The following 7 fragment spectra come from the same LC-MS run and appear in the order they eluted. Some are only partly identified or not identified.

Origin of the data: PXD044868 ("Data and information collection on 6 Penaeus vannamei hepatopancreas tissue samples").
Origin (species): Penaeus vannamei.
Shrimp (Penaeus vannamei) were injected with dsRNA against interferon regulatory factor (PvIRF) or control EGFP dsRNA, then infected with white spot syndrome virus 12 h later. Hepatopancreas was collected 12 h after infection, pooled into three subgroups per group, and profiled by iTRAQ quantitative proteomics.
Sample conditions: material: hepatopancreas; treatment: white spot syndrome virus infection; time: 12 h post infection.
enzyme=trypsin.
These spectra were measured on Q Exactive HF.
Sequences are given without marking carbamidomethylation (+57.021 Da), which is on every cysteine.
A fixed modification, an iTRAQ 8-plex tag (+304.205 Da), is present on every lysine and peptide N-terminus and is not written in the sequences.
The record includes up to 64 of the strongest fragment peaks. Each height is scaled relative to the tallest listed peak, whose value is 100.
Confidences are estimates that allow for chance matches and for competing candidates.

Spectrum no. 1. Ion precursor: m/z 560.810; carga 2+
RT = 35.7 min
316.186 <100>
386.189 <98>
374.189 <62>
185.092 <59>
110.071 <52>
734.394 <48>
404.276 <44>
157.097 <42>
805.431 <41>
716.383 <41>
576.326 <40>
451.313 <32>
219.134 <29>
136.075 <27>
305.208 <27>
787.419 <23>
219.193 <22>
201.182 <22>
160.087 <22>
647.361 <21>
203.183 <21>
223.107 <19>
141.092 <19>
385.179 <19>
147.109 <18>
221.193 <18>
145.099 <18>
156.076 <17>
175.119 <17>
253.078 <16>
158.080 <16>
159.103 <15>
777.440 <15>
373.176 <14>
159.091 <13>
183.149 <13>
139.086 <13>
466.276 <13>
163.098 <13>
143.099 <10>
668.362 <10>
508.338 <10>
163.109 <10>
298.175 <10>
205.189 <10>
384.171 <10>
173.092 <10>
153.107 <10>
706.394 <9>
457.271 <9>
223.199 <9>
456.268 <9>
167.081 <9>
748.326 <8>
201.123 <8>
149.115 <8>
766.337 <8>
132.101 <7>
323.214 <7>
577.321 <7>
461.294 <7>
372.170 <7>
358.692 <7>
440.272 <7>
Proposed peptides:
1. VGDASAPSL (prob. 99%)
Matched intensity: 32%; Cleavages seen: 8 of 8; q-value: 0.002; From protein: Uncharacterized protein (C7M84_002121, A0A423TRU5); Species: Penaeus vannamei; Neutral mass: 1119.605 Da
Fragment annotation: 316.186: y(3); 734.394: b(5); 404.276: b(1); 805.431: b(6); 716.383: b(5)-H2O; 576.326: b(3); 219.134: y(2); 787.419: b(6)-H2O; 647.361: b(4); 777.440: a(6); 298.175: y(3)-H2O; 706.394: a(5); 201.123: y(2)-H2O; 132.101: y(1); 461.294: b(2)

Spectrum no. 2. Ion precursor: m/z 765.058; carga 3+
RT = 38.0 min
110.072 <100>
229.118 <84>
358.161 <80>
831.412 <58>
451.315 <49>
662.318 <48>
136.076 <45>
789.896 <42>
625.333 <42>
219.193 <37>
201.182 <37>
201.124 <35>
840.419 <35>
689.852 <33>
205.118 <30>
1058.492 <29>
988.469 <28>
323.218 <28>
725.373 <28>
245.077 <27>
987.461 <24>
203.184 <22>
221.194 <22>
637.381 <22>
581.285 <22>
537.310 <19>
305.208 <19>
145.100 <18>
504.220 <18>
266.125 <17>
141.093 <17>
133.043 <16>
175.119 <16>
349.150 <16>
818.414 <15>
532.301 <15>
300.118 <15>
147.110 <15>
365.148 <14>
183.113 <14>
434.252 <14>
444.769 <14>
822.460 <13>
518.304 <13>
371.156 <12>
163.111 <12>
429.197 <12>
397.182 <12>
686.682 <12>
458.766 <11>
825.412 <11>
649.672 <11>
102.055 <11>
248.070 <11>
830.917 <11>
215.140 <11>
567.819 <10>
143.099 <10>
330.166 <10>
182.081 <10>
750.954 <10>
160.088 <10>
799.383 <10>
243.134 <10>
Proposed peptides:
1. EM[Oxidation]PFYPSDAINAGEK (prob. 80%)
2. none of these (prob. 20%)
Neutral mass: 2292.152 Da
Fragment annotation: 451.315: y(1); 136.076: imm. Y; 988.469: b(5); 637.381: y(3); 581.285: b(2); 305.208: cleaved tag; 434.252: b(1); 822.460: y(5); 825.412: b(4); 102.055: imm. E

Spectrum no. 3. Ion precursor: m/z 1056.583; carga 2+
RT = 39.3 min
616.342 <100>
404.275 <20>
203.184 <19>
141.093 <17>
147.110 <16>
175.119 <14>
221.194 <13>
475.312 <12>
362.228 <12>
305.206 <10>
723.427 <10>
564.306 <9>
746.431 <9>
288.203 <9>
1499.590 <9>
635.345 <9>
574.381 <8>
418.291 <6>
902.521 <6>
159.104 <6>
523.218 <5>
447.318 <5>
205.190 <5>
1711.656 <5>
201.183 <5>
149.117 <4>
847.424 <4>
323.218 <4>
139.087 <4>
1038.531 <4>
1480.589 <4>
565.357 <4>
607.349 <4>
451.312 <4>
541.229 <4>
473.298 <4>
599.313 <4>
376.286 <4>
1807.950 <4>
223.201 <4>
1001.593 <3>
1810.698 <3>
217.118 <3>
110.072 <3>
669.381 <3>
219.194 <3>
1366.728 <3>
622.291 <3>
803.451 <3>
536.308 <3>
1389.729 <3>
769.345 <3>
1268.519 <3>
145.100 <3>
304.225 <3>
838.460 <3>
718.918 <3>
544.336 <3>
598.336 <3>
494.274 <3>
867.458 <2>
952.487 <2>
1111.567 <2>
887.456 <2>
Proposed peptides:
1. GIVGDGVVCIDGTGGK (prob. 99%)
Matched intensity: 19%; Cleavages seen: 11 of 15; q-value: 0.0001; Neutral mass: 2111.151 Da
Fragment annotation: 475.312: b(2); 362.228: b(1); 723.427: y(5); 746.431: b(5); 574.381: b(3); 902.521: b(7); 447.318: a(2); 565.357: y(3); 451.312: y(1); 1001.593: b(8); 1366.728: y(11); 803.451: b(6); 1389.729: b(11); 838.460: y(6); 867.458: y(15)-NH3++; 1111.567: y(8)

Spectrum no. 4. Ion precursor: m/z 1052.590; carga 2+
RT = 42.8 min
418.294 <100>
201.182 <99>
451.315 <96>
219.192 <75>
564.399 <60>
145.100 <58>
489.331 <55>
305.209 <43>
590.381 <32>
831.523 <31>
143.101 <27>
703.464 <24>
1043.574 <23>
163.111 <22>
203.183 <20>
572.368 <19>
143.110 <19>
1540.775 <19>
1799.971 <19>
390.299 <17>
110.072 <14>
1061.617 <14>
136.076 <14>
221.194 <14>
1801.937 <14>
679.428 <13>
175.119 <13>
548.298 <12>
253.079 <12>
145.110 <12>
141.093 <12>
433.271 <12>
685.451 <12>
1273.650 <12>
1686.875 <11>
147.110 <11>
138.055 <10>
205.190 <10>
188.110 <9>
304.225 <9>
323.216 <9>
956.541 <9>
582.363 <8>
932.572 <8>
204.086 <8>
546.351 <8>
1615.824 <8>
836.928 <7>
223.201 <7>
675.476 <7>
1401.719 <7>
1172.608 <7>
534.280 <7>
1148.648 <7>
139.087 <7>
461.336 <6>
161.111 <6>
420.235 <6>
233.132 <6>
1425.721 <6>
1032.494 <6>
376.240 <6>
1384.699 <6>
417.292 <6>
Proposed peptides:
1. LATLQTESGGYDIK (prob. 99%)
Matched intensity: 51%; Cleavages seen: 11 of 13; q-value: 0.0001; From protein: Putative calcium-activated chloride channel regulator 4-like (C7M84_017341, A0A423SKH5); Species: Penaeus vannamei; Neutral mass: 2103.165 Da
Fragment annotation: 418.294: b(1); 451.315: y(1); 564.399: y(2); 489.331: b(2); 305.209: cleaved tag; 590.381: b(3); 831.523: b(5); 703.464: b(4); 1043.574: y(7); 572.368: b(3)-H2O; 1540.775: b(12); 390.299: a(1); 1061.617: b(7); 136.076: imm. Y; 679.428: y(3); 685.451: b(4)-H2O; 1273.650: y(9); 1686.875: y(13); 956.541: y(6); 932.572: b(6); 1615.824: y(12); 1401.719: y(10); 1172.608: y(8); 1148.648: b(8); 461.336: a(2); 1384.699: y(10)-NH3

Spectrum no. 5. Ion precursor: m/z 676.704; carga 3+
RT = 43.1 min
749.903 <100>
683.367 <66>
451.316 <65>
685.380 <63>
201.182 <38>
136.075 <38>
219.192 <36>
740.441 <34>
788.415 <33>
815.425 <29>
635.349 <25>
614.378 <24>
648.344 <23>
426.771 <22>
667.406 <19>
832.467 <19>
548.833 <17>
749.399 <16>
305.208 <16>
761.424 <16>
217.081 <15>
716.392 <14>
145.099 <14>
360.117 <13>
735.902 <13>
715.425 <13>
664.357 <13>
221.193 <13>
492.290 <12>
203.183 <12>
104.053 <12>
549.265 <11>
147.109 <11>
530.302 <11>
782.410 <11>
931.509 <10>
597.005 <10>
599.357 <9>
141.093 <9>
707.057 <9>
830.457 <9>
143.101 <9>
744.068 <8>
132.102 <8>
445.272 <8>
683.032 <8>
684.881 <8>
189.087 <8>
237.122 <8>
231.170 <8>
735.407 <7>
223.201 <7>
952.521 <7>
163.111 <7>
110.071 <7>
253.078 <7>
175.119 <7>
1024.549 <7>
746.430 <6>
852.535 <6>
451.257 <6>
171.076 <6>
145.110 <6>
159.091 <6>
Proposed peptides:
1. EDVIAVNQDPLGIQGR (prob. 50%)
2. none of these (prob. 50%)
Neutral mass: 2027.090 Da
Fragment annotation: 740.441: y(7); 648.344: b(3); 832.467: b(5); 305.208: cleaved tag; 761.424: b(4); 530.302: y(5); 175.119: y(1)

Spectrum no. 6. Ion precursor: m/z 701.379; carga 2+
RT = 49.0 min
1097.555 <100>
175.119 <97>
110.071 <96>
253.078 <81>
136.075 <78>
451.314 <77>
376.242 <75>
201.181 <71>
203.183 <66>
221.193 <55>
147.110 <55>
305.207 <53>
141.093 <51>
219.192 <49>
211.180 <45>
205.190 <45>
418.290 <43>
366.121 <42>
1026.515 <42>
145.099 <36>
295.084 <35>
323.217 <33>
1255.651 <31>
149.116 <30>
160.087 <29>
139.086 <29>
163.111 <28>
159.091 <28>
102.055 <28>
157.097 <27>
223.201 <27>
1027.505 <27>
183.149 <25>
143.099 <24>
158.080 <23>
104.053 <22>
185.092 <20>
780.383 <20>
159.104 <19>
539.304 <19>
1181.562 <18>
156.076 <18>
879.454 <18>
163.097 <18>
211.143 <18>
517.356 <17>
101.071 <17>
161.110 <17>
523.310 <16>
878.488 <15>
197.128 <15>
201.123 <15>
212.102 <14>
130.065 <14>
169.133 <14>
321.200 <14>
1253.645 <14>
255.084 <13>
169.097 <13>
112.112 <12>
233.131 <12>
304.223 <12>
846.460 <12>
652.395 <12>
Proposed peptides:
1. AFVNAAMAFR (prob. 75%)
2. none of these (prob. 25%)
Neutral mass: 1400.743 Da
Fragment annotation: 175.119: y(1); 1026.515: y(9); 104.053: imm. M; 780.383: y(7); 879.454: y(8); 523.310: b(2); 878.488: b(6)

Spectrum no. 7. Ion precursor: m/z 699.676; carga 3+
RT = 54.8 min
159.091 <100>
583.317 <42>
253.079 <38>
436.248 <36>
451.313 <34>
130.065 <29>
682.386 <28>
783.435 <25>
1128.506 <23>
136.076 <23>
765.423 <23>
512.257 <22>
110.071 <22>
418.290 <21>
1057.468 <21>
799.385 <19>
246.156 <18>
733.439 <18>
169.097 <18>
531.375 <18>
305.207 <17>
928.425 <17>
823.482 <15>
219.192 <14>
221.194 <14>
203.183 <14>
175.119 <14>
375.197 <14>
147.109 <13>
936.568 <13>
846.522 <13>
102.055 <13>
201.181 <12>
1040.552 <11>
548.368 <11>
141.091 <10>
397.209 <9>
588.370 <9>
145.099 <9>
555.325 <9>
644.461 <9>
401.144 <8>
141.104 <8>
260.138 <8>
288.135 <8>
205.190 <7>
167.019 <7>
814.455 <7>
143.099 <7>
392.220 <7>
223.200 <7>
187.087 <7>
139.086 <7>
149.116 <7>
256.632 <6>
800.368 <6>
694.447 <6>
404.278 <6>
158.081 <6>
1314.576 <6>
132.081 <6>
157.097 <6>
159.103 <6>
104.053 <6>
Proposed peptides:
1. MFVTWAEETWHEAR (prob. 99%)
Matched intensity: 49%; Cleavages seen: 12 of 13; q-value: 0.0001; Neutral mass: 2096.006 Da
Fragment annotation: 159.091: imm. W; 583.317: b(2); 436.248: b(1); 682.386: b(3); 783.435: b(4); 1128.506: y(9); 765.423: b(4)-H2O; 512.257: y(4); 110.071: imm. H; 1057.468: y(8); 799.385: y(6); 246.156: y(2); 928.425: y(7); 175.119: y(1); 375.197: y(3); 102.055: imm. E; 1040.552: b(6); 555.325: a(2); 260.138: int(TW-CO); 288.135: int(TW); 256.632: y(4)++; 1314.576: y(10); 104.053: imm. M